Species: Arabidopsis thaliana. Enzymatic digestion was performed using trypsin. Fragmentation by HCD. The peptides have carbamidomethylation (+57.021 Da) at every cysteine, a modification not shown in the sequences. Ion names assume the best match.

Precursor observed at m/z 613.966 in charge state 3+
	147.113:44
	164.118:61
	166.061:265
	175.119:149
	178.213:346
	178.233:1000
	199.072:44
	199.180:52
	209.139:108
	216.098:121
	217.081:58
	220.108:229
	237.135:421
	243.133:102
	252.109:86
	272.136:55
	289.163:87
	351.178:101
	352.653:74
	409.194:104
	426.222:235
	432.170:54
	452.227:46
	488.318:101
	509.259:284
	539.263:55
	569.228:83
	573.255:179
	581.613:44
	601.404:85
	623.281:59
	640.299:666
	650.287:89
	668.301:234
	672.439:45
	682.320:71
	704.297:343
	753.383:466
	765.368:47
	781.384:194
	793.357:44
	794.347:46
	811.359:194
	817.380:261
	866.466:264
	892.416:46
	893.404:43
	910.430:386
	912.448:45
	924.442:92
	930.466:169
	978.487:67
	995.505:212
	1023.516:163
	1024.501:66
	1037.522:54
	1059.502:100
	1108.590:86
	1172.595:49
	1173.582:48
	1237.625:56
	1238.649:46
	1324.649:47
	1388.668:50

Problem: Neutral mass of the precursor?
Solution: That works out to 1838.876 Da: (m/z − 1.00728) × 3.

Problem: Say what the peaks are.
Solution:
mz,ion
175.119,y1
209.139,a2
237.135,b2
272.136,y2-NH3
289.163,y2
351.178,b3
352.653,y5++
409.194,y6++
426.222,y3
432.170,internal-NTSE
452.227,b4
509.259,y4-CH4SO
539.263,b5
573.255,y4
640.299,y5-CH4SO
650.287,b6-H2O
668.301,b6
704.297,y5
753.383,y6-CH4SO
781.384,b7
817.380,y6
866.466,y7-CH4SO
892.416,b8-H2O
893.404,b8-NH3
910.430,b8
930.466,y7
995.505,y8-CH4SO
1023.516,b9
1059.502,y8
1108.590,y9-CH4SO
1172.595,y9
1388.668,y11

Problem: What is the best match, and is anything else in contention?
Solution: {"VHNTSELELLMM(+15.99)HNR": "95%"}

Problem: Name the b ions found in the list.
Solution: b2, b3, b4, b5, b6, b7, b8 and b9.

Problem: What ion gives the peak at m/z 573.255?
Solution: The peak at m/z 573.255 is the ion y4, which here means the last 4 residues (MHNR), charge 1+.

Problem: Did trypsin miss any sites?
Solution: No missed sites.

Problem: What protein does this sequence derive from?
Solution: Large ribosomal subunit protein eL32y (RPL32B, Q9FHG2), residues 77 to 91; the same sequence is also encoded elsewhere (other genes: 1).